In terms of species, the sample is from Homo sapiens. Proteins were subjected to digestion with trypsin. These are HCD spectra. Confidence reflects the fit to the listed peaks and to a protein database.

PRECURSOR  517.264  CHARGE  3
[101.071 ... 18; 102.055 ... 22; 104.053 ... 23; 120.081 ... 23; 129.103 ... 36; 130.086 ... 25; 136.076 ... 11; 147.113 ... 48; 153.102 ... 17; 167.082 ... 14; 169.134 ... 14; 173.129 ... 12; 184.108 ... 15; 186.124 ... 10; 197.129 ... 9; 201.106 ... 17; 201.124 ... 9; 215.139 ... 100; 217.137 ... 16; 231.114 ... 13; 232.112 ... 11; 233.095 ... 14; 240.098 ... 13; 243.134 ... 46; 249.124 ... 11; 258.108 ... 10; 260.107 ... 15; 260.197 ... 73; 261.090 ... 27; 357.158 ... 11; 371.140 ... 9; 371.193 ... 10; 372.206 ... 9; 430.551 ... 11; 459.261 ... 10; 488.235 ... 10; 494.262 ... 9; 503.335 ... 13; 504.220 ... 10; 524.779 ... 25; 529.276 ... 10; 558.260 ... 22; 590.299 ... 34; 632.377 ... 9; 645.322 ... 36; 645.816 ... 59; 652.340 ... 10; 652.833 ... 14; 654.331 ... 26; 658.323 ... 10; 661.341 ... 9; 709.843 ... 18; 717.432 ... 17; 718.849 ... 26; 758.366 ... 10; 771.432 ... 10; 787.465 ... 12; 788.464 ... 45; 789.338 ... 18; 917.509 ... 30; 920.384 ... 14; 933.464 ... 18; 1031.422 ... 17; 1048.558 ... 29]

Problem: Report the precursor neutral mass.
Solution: The value is 1548.770 Da, the product of (m/z − 1.00728) and 3.

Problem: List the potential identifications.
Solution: LEQMMEASVRDLK 0.99

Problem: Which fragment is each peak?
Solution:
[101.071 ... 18 [imm(Q)]; 102.055 ... 22 [imm(E)]; 104.053 ... 23 [imm(M)]; 120.081 ... 23 [?]; 129.103 ... 36 [y1-H2O]; 130.086 ... 25 [y1-NH3]; 136.076 ... 11 [?]; 147.113 ... 48 [y1]; 153.102 ... 17 [?]; 167.082 ... 14 [?]; 169.134 ... 14 [?]; 173.129 ... 12 [?]; 184.108 ... 15 [?]; 186.124 ... 10 [?]; 197.129 ... 9 [?]; 201.106 ... 17 [?]; 201.124 ... 9 [?]; 215.139 ... 100 [a2]; 217.137 ... 16 [?]; 231.114 ... 13 [?]; 232.112 ... 11 [internal-QM-CO]; 233.095 ... 14 [internal-ME-CO]; 240.098 ... 13 [internal-EQ-H2O]; 243.134 ... 46 [b2]; 249.124 ... 11 [?]; 258.108 ... 10 [internal-EQ]; 260.107 ... 15 [internal-QM]; 260.197 ... 73 [y2]; 261.090 ... 27 [internal-ME]; 357.158 ... 11 [?]; 371.140 ... 9 [?]; 371.193 ... 10 [b3]; 372.206 ... 9 [?]; 430.551 ... 11 [?]; 459.261 ... 10 [y8²⁺]; 488.235 ... 10 [?]; 494.262 ... 9 [?]; 503.335 ... 13 [?]; 504.220 ... 10 [?]; 524.779 ... 25 [y9²⁺]; 529.276 ... 10 [?]; 558.260 ... 22 [?]; 590.299 ... 34 [y10²⁺]; 632.377 ... 9 [?]; 645.322 ... 36 [y11-H2O²⁺]; 645.816 ... 59 [y11-NH3²⁺]; 652.340 ... 10 [?]; 652.833 ... 14 [?]; 654.331 ... 26 [y11²⁺]; 658.323 ... 10 [?]; 661.341 ... 9 [?]; 709.843 ... 18 [y12-H2O²⁺]; 717.432 ... 17 [y6]; 718.849 ... 26 [y12²⁺]; 758.366 ... 10 [?]; 771.432 ... 10 [y7-NH3]; 787.465 ... 12 [?]; 788.464 ... 45 [y7]; 789.338 ... 18 [?]; 917.509 ... 30 [y8]; 920.384 ... 14 [b8]; 933.464 ... 18 [?]; 1031.422 ... 17 [?]; 1048.558 ... 29 [y9]]